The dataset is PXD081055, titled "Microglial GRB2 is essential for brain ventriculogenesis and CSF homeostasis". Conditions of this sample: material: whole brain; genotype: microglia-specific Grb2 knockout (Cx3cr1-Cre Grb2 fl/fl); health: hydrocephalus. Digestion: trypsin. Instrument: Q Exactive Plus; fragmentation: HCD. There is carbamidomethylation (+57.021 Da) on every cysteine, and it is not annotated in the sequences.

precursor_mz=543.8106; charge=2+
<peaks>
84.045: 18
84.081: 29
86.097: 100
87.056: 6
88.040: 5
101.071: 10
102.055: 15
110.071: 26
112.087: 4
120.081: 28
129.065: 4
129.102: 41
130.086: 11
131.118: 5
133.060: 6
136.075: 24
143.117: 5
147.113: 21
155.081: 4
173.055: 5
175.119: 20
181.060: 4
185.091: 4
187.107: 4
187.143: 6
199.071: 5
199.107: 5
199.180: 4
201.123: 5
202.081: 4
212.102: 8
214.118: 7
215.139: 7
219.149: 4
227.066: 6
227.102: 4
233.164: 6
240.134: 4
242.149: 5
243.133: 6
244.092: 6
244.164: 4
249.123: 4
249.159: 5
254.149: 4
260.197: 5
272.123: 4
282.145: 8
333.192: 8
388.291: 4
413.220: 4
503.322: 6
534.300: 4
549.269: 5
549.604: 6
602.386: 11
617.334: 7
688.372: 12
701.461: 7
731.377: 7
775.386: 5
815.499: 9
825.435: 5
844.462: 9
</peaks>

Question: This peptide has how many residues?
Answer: Number of residues: 10.

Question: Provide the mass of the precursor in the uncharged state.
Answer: 1085.607 Da, i.e. (m/z − 1.00728) × 2.

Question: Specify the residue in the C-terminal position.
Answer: K, lysine.

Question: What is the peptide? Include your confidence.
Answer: GDVNVVDLKK
Chance of being right: 99%

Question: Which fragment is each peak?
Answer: {"imm(K-17)": 84.081, "imm(L/I)": 86.097, "imm(N)": 87.056, "imm(D)": 88.040, "y1-18": 129.102, "y1-17": 130.086, "y1": 147.113, "b2": 173.055, "b3": 272.123, "y3": 388.291, "y4": 503.322, "y5": 602.386, "y7": 815.499}

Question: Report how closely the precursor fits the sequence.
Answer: The m/z calculates to 543.8113, so the error is -1.3 ppm.